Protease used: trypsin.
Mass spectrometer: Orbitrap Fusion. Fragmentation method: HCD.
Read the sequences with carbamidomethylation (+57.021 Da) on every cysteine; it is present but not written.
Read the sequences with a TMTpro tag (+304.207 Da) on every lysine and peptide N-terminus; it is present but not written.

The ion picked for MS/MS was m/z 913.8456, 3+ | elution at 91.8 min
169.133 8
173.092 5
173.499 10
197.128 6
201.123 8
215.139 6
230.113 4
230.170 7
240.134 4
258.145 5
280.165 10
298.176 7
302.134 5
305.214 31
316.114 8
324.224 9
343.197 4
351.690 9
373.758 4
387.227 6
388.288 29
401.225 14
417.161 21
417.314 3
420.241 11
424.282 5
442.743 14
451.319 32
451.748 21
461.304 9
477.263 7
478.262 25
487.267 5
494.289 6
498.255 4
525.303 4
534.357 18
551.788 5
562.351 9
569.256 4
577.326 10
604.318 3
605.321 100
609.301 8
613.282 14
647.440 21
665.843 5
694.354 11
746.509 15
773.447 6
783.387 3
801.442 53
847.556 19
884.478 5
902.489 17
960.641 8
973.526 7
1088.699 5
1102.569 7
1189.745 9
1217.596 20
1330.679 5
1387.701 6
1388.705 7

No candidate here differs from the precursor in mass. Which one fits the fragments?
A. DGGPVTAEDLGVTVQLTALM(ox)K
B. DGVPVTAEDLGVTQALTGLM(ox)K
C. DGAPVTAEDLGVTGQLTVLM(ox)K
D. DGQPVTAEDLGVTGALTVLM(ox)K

Option D, DGQPVTAEDLGVTGALTVLM(ox)K. In terms of matched b and y ions, the counts are 4 for A, 3 for B, 4 for C and 11 for D.

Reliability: probable
Fragment ions:
ion	m/z
TGA internal	230.113
GVT-H2O internal	240.134
GVT internal	258.145
PVT-H2O internal	280.165
PVT internal	298.176
TAE internal	302.134
intact tag	305.214
AED internal	316.114
TGAL internal	343.197
TAED internal	417.161
b1	420.241
y1	451.319
b2	477.263
PVTAE internal	498.255
y2-CH4SO	534.357
a3	577.326
b3	605.321
PVTAED internal	613.282
y3-CH4SO	647.440
y4-CH4SO	746.509
a5	773.447
b5	801.442
y5-CH4SO	847.556
b6-H2O	884.478
b6	902.489
y6-CH4SO	960.641
b7	973.526
y8-CH4SO	1088.699
b8	1102.569
y9-CH4SO	1189.745
b9	1217.596
b10	1330.679
b11	1387.701
b11 isotope	1388.705